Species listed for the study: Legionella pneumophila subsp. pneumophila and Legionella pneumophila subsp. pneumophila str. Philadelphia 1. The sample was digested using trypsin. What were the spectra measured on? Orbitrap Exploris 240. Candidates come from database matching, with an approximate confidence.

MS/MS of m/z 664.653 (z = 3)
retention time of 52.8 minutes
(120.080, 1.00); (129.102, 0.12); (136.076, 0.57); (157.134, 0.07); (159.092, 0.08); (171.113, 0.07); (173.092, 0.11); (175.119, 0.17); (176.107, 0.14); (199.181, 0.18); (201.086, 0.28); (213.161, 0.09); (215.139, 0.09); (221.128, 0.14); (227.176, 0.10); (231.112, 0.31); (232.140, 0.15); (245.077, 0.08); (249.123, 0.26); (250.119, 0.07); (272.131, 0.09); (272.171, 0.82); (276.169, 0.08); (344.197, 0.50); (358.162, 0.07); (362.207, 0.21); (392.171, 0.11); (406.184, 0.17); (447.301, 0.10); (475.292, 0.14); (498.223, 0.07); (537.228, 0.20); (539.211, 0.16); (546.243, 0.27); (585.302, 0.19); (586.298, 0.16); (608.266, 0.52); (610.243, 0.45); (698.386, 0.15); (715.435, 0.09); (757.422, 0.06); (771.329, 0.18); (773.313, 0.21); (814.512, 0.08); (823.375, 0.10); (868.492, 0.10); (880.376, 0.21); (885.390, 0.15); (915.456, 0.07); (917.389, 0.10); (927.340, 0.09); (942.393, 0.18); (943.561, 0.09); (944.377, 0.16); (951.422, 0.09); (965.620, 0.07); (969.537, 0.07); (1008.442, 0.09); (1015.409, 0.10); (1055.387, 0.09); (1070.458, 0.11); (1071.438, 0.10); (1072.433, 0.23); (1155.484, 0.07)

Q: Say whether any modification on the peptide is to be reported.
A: Yes. Reportable: propionamide on C17.

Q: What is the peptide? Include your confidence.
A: FTIIVGGSFGAGNYAMC[Propionamide]GR, fairly confident, 90%

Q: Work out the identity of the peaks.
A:
120.080  immonium F
136.076  immonium Y
175.119  y1
199.181  internal II-CO
213.161  internal IV
215.139  internal TI
221.128  a2
227.176  internal II
231.112  b2-H2O
232.140  y2
249.123  b2
344.197  b3-H2O
362.207  b3
406.184  y3
475.292  b4
537.228  y4
608.266  y5
757.422  b8-H2O
771.329  y6
942.393  y8
1070.458  y10

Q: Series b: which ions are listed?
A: b2, b3 and b4.